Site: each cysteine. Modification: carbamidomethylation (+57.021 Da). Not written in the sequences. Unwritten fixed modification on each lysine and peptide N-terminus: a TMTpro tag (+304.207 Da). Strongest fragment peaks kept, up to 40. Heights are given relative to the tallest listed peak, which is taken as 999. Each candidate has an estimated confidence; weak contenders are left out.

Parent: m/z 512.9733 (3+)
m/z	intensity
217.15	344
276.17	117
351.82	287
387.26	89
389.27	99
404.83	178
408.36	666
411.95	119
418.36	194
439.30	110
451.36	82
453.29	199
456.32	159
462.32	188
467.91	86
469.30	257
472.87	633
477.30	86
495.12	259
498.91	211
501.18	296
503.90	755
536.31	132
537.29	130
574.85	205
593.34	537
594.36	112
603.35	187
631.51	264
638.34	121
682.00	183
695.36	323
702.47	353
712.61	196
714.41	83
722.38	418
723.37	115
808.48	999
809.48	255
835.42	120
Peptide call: VAQVLEGFITR - very strong, 99%
Calculated mass: 1535.8996 Da | Cleavages seen: 8 of 10 | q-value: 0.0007 | Protein's organism: Homo sapiens | Residues whose order the peaks leave open: V1-Q3
Peak assignments:
ion	m/z
y2	276.17
y3	389.27
b5(2+)	408.36
y7(2+)	418.36
y8(2+)	467.91
b6(2+)	472.87
b7(2+)	501.18
y4	536.31
b8(2+)	574.85
y5	593.34
y5 isotope	594.36
b3	603.35
b9(2+)	631.51
b10(2+)	682.00
b4	702.47
y6	722.38
y6 isotope	723.37
y7	835.42

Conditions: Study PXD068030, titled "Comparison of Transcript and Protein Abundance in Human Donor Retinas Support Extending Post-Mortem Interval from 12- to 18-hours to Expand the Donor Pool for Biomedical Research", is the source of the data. The sample originates from Homo sapiens. Recorded for this sample: material: retina (macular punch inferior to fovea); mixed in multiplex: post-mortem interval 12 h and 18 h, 7 donors; fraction: high pH fraction 32% acetonitrile. Proteolysis: trypsin. MS2 spectra: CID, acquired on Orbitrap Eclipse. Fragment m/z values are accurate only to about 0.5.